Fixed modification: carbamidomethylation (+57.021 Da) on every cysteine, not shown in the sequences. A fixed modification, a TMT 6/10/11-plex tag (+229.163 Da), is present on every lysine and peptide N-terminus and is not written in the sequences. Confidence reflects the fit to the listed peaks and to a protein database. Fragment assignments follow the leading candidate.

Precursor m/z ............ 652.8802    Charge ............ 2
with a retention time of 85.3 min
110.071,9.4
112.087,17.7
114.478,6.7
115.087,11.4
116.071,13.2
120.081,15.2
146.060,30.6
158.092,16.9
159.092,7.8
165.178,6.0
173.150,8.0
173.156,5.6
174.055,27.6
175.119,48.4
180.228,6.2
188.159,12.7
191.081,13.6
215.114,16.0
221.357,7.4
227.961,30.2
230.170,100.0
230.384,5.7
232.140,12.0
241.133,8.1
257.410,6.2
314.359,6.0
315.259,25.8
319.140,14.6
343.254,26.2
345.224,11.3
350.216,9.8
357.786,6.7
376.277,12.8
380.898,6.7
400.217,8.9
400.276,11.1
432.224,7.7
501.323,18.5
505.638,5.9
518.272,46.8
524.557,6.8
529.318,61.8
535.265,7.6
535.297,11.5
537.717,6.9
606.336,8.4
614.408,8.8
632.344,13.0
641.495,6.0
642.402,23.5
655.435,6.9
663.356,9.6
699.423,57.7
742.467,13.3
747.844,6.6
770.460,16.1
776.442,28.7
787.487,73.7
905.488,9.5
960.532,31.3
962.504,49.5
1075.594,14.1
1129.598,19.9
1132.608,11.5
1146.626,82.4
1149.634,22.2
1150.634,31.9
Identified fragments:
m/z 112.087: R-NH3 immonium
m/z 158.092: y1-NH3+
m/z 159.092: W immonium
m/z 175.119: y1+
m/z 215.114: y2-NH3+
m/z 230.170: cleaved tag
m/z 232.140: y2+
m/z 315.259: a1+
m/z 319.140: int(GAW[Trp->Kynurenin])
m/z 343.254: b1+
m/z 345.224: y3+
m/z 400.276: b2+
m/z 432.224: int(IGAW[Trp->Kynurenin])
m/z 501.323: a3+
m/z 518.272: y4-NH3+
m/z 529.318: b3+
m/z 535.297: y4+
m/z 606.336: y5+
m/z 614.408: a4+
m/z 642.402: b4+
m/z 663.356: y6+
m/z 699.423: b5+
m/z 742.467: a6+
m/z 770.460: b6+
m/z 776.442: y7+
m/z 905.488: y8+
m/z 960.532: b7+
m/z 962.504: y9+
Best match: LGEIGAW[Trp->Kynurenin]LGR (0.90)
Modified residues: oxidation to kynurenine on W7
Elemental formula: C56[13C]4H98N15[15N]O16
Calculated monoisotopic mass: 1303.7451 Da
Matched intensity: 55%
Bond coverage: 9 of 9
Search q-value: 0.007
Order not shown by the fragments: none

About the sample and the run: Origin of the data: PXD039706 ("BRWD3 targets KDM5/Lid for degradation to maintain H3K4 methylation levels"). The sample analysed here came from Drosophila melanogaster. Experimental condition: material: embryos; time: 18-24 h after egg laying; extract: anti-HA immunoprecipitation; mixed conditions: BRWD3-HA IP and Oregon-R control IP, 3 replicates each. Enzyme: trypsin. MS instrument: Orbitrap Fusion | fragmentation: HCD.